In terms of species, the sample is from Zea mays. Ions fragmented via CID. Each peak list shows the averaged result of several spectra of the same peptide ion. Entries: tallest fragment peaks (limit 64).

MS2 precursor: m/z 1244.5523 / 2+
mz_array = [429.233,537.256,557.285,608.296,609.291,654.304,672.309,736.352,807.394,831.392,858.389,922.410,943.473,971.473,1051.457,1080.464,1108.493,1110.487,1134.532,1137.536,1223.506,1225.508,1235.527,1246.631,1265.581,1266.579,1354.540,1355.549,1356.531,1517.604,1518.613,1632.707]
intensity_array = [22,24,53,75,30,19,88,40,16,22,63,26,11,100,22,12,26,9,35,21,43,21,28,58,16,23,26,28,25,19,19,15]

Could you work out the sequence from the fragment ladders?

Precursor: m/z 1244.5523; charge: 2+; neutral mass: 2487.090 Da.

Take water plus a proton (19.018) as the start and read the y series from the C-terminus:
y? 537.256: +518.238 = a stretch that the mass alone does not identify
y? 608.296: +71.040 = A
y? 736.352: +128.056 = Q
y? 807.394: +71.042 = A
y? 922.410: +115.016 = D
y? 1051.457: +129.047 = E
y? 1108.493: +57.036 = G
y? 1223.506: +115.013 = D
y? 1354.540: +131.034 = M
y? 1517.604: +163.064 = Y
Delta (MH+ - last y): 970.49 = a stretch that the mass alone does not identify

b series, N-terminal end first, starting from the mass of a proton (1.007):
b? 429.233: +428.226 = a stretch that the mass alone does not identify
b? 557.285: +128.052 = Q
b? 672.309: +115.024 = D
b? 858.389: +186.080 = W
b? 971.473: +113.084 = L/I
b? 1134.532: +163.059 = Y
b? 1265.581: +131.049 = M

These steps get as far as (428.226 Da)QDWLYMDGEDAQA(518.238 Da), leaving the gaps open. Any L could be I.

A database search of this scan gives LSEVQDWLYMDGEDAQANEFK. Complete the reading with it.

The gap of 428.226 is LSEV, calculated 428.227.
The gap of 518.238 is NEFK, calculated 518.249.
Calculated mass 2487.090 Da; observed 2487.090 Da.

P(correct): 99%
What each peak is: 537.26 (y4); 608.30 (y5); 736.35 (y6); 807.39 (y7); 922.41 (y8); 1051.46 (y9); 1108.49 (y10); 1223.51 (y11); 1354.54 (y12); 1517.60 (y13); 429.23 (b4); 557.29 (b5); 672.31 (b6); 858.39 (b7); 971.47 (b8); 1134.53 (b9); 1265.58 (b10); 654.30 (b6-H2O); 943.47 (a8); 1235.53 (p-H2O^2+); 609.29 (y5 iso1); 1266.58 (b10 iso1); 1355.55 (y12 iso1); 1356.53 (y12 iso2); 1518.61 (y13 iso1)